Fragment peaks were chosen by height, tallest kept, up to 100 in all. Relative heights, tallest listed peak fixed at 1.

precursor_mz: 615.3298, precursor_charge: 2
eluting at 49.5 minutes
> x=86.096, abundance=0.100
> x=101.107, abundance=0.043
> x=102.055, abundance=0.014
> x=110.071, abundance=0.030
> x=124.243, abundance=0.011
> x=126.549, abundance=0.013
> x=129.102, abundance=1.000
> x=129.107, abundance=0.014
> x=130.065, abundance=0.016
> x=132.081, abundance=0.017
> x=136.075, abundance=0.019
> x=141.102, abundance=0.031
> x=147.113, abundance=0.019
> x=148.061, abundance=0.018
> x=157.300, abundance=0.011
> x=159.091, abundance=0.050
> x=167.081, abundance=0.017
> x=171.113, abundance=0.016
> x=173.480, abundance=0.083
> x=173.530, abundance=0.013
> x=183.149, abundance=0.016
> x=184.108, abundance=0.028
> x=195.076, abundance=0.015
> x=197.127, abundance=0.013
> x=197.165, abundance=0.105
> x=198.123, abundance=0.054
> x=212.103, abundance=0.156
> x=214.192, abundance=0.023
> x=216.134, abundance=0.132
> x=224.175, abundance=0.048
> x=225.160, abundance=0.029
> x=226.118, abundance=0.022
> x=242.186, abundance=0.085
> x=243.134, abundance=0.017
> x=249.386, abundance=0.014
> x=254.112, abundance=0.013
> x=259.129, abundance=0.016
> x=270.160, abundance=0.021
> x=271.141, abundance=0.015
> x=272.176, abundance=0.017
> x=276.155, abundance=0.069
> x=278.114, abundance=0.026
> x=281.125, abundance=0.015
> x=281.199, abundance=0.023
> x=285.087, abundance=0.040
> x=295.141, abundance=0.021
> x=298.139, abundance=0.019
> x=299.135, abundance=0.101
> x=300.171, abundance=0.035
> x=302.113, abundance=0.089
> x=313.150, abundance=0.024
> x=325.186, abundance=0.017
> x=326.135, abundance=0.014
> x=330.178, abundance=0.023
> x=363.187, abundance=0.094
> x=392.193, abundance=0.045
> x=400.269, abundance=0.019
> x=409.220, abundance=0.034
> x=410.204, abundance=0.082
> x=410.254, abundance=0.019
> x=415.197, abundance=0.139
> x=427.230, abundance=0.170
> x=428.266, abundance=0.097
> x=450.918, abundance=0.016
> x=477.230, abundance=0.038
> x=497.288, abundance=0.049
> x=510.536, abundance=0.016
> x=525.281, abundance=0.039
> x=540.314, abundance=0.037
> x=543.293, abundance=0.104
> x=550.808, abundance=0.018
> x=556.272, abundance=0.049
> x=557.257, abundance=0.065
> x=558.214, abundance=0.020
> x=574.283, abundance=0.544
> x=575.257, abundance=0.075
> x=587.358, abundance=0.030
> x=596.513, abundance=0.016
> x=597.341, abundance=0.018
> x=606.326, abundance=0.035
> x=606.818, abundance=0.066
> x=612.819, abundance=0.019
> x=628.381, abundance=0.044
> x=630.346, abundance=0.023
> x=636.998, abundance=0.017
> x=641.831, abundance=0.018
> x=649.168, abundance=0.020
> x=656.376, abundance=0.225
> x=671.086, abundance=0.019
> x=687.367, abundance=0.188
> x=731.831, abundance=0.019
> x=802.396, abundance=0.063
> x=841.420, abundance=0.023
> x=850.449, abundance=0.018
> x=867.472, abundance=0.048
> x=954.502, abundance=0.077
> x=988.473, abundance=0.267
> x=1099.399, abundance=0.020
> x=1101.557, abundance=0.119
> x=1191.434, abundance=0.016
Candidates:
- KLWDIPNSKE | 0.99
Molecular formula: C56H88N14O17; Monoisotopic mass: 1228.6452 Da; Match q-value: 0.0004; Protein match: U3 small nucleolar RNA-associated protein 15 homolog (UTP15, Q8TED0); Location: 147-156; Order not shown by the fragments: none
What each peak is: 148.061 = y1; 276.155 = y2; 363.187 = y3; 477.230 = y4; 574.283 = y5; 687.367 = y6; 802.396 = y7; 988.473 = y8; 1101.557 = y9; 242.186 = b2; 428.266 = b3; 543.293 = b4; 656.376 = b5; 867.472 = b7; 954.502 = b8; 259.129 = y2-NH3; 556.272 = y5-H2O; 557.257 = y5-NH3; 224.175 = b2-H2O; 225.160 = b2-NH3; 410.254 = b3-H2O; 525.281 = b4-H2O; 850.449 = b7-NH3; 101.107 = a1; 214.192 = a2; 400.269 = a3; 628.381 = a5; 606.326 = prec-H2O 2+; 606.818 = prec-NH3 2+; 184.108 = int. PN-CO; 198.123 = int. SK-H2O; 212.103 = int. PN; 216.134 = int. SK; 272.176 = int. LW-CO; 281.125 = int. PNS-H2O; 299.135 = int. PNS; 300.171 = int. LW; 302.113 = int. WD; 325.186 = int. IPN; 330.178 = int. NSK; 415.197 = int. LWD; 427.230 = int. PNSK; 86.096 = imm. L/I; 102.055 = imm. E; 159.091 = imm. W

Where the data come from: This one is from Homo sapiens. The sample: run type: fraction series; strain: SK-N-MC expressing HLA-A*02:01; material: cells; health: Ewing sarcoma; treatment: interferon gamma; dose: 100 IU/mL; time: 24 h; extract: HLA class I peptides (bb7.2 immunoprecipitation); fraction: 8. No digest: the peptides were measured without adding a protease. Fragment spectra were generated by HCD and measured on Orbitrap Fusion.